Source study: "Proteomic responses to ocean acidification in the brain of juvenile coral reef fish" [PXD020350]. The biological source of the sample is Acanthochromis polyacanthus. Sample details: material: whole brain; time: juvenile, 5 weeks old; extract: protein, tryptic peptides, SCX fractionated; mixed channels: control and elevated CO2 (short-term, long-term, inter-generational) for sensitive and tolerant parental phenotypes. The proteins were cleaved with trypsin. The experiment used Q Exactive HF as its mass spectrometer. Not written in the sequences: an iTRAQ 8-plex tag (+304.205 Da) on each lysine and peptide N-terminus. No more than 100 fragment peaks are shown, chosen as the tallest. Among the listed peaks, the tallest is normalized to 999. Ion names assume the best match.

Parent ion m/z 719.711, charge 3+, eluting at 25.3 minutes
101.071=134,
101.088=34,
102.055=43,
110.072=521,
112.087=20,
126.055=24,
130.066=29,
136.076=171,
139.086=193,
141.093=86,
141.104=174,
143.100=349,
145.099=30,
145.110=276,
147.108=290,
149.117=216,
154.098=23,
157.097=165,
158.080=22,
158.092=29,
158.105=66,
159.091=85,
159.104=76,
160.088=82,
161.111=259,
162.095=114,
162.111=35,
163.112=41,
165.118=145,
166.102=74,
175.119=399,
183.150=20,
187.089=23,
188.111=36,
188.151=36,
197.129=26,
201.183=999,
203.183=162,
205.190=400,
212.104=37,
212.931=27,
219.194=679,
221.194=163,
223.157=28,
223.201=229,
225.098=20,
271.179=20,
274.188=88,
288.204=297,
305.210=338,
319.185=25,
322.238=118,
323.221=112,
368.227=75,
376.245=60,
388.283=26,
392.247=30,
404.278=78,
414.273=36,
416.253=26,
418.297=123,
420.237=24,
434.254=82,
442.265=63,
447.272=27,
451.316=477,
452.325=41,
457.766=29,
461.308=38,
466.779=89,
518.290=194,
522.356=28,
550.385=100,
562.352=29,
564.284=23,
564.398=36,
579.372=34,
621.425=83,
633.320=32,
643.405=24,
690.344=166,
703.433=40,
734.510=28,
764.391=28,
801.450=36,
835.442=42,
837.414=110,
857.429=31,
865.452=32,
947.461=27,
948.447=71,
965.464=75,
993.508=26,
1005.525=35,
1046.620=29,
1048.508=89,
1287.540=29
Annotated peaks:
y1 175.119
y2 288.204
y4 518.290
y5 633.320
y6 690.344
y7 837.414
y8 965.464
b1 461.308
b3 703.433
b4++ 416.253
b5++ 466.779
y1-NH3 158.092
y2-NH3 271.179
y8-H2O 947.461
y8-NH3 948.447
y9-CH4SO 1048.508
b5-H2O++ 457.766
a2 562.352
Imm-Q 101.071
Imm-E 102.055
Imm-R-NH3 112.087
cleaved tag 305.210
Peptide call: REIQTLM(+15.99)QFGDTEIR
Confidence in the match: 0.99
Competing matches: none found
Share of listed intensity explained: 21%
Cleavages seen: 11 of 14
Observed mass: 2156.111 Da
Order not shown by the fragments: E2-I3, L6-M7, T12-E13